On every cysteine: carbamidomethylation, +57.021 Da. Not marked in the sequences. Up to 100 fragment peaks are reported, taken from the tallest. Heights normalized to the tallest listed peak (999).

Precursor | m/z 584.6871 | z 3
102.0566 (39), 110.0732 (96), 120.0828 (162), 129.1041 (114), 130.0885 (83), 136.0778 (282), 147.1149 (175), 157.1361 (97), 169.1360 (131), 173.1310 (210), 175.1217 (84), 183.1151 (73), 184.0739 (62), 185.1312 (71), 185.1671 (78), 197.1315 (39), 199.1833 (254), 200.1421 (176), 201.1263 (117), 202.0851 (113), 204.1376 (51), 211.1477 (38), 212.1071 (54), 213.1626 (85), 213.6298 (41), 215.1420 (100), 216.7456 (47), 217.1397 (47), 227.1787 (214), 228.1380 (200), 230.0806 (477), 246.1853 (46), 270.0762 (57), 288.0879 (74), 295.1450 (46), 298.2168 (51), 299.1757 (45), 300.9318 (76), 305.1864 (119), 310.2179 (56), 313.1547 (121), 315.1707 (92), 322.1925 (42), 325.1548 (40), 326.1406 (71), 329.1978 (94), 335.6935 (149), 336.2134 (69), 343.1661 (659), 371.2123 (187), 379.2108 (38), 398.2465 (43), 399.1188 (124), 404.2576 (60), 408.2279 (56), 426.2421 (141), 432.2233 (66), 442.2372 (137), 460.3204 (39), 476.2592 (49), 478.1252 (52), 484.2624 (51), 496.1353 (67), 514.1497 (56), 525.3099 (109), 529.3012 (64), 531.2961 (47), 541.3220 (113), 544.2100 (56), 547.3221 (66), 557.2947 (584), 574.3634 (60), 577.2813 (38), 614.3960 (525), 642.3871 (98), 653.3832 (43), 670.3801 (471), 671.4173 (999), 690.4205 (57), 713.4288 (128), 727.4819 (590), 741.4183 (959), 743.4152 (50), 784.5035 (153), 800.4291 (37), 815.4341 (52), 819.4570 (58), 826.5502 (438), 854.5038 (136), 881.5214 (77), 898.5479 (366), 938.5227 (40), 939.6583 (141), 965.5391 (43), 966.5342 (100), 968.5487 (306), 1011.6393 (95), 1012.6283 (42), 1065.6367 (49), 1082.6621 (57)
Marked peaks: 147.11 -> y1 +K, 246.19 -> y2 +V, 460.32 -> y4 +TL, 574.36 -> y5 +N, 671.42 -> y6 +P, 336.21 -> y6 2+, 784.50 -> y7 +L, 898.55 -> y8 +N, 1011.64 -> y9 +L, 1082.66 -> y10 +A, 329.20 -> b3 +RTA, 213.63 -> b4 2+ +P, 557.29 -> b5 +M, 670.38 -> b6 +L, 335.69 -> b6 2+, 741.42 -> b7 +A, 371.21 -> b7 2+, 854.50 -> b8 +L, 968.55 -> b9 +N, 541.32 -> b10 2+ +L, 129.10 -> y1-H2O, 130.09 -> y1-NH3, 881.52 -> y8-NH3, 1065.64 -> y10-NH3, 476.26 -> b9-NH3 2+, 529.30 -> a5, 642.39 -> a6, 295.15 -> int. PNT-H2O, 298.22 -> int. LAL, 299.18 -> int. ALN, 313.15 -> int. PNT, 426.24 -> int. LPNT, 525.31 -> int. PNTLV
Top hit: RTAPMLALNLPNTLVK (high, 99%)
PTMs: none
Calculated mass: 1751.0128 Da
Error: +15.2 ppm
Explained intensity: 43%
Bonds covered: 12 of 15
Residues whose order the peaks leave open: R1-A3, T13-L14
Probably mixed in: NDLVLPLVTGK [z=2] - 204.14 -> y2, 230.08 -> b2, 305.19 -> y3, 343.17 -> b3, 404.26 -> y4, 442.24 -> b4, 614.40 -> y6, 727.48 -> y7, 826.55 -> y8

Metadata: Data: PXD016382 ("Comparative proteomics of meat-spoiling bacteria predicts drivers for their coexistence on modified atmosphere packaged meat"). Sample conditions: material: bacterial cells; medium: meat simulation medium; time: exponential growth phase. The digest was prepared with trypsin. Fragment spectra were generated by HCD and measured on Q Exactive HF-X.